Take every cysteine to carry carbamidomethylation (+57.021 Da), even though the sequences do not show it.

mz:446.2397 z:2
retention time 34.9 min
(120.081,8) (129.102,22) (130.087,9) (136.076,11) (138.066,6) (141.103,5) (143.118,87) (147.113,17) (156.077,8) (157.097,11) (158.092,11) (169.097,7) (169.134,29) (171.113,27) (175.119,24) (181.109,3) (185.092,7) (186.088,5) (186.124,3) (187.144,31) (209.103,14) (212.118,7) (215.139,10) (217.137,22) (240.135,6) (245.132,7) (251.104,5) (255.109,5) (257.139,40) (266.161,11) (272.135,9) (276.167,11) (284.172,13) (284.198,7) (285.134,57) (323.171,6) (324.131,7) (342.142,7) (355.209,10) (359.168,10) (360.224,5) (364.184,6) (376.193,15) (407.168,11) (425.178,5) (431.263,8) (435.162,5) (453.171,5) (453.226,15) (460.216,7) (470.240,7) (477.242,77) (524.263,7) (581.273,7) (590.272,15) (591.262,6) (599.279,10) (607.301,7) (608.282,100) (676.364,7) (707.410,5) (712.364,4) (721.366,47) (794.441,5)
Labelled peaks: 175.12: y1+ +R, 376.19: y3+ +SN, 477.24: y4+ +T, 608.28: y5+ +M, 721.37: y6+ +I, 171.11: b2+ +GI, 284.20: b3+ +I, 158.09: y1-NH3+, 272.14: y2-NH3+, 359.17: y3-NH3+, 460.22: y4-NH3+, 590.27: y5-H2O+, 591.26: y5-NH3+, 143.12: a2+, 217.14: int(IM-CO), 245.13: int(IM)
Candidates:
#1 GIIMTSNR - very strong
Mods: none
Calculated monoisotopic mass: 890.4644 Da
Intensity explained: 48%
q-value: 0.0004
From protein: TldD/PmbA family protein (TDE_2406, Q73JL2)
Protein positions: 388-395
Species: Treponema denticola
Order taken from the database: G1-I2, S6-N7
Likely interfering peptide: HFPAATLEDAHK [z=3] - 147.11: y1+, 284.17: y2+, 285.13: b2+, 355.21: y3+, 453.23: b4+, 470.24: y4+, 524.26: b5+, 599.28: y5+, 712.36: y6+

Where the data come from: The sample was sourced from Treponema denticola ATCC 35405. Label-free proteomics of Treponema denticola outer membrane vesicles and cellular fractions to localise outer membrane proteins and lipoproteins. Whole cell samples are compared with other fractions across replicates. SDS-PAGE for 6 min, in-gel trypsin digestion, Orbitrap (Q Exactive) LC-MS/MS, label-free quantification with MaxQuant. The proteins underwent trypsin digestion. Spectra were acquired on Q Exactive.